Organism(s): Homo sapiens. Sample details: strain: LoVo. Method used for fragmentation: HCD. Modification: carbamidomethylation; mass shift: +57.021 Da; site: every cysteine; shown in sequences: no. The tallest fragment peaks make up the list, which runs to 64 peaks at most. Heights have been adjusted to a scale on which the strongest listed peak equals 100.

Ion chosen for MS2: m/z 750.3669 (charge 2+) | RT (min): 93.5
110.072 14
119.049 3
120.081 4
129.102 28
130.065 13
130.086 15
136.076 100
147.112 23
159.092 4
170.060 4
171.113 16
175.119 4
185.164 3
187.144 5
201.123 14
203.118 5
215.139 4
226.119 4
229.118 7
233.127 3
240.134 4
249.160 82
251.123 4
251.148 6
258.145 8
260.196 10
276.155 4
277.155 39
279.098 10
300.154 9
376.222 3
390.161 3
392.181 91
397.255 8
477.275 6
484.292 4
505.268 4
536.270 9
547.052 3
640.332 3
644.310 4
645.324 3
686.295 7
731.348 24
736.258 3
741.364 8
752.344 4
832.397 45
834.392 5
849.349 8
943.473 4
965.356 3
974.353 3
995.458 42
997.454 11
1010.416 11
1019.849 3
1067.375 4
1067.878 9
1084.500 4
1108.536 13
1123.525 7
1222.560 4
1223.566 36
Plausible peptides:
#1 LYDLYTSCSHLK [0.99]
Monoisotopic mass: 1498.7126 Da
Mass error: +4.4 ppm
Backbone bonds with an ion: 9 of 11
Protein match: Mediator of RNA polymerase II transcription subunit 12 (MED12, Q93074)
Species: Homo sapiens
Neutral mass: 1498.719 Da
Assignments: 110.072 Imm-H; 129.102 y1-H2O; 130.086 y1-NH3; 136.076 Imm-Y; 147.112 y1; 201.123 internal DL-CO; 229.118 internal DL; 249.160 a2; 251.148 internal HL; 260.196 y2; 277.155 b2; 279.098 internal YD; 392.181 b3; 397.255 y3; 505.268 b4; 644.310 y5; 731.348 y6; 832.397 y7; 995.458 y8; 1108.536 y9; 1223.566 y10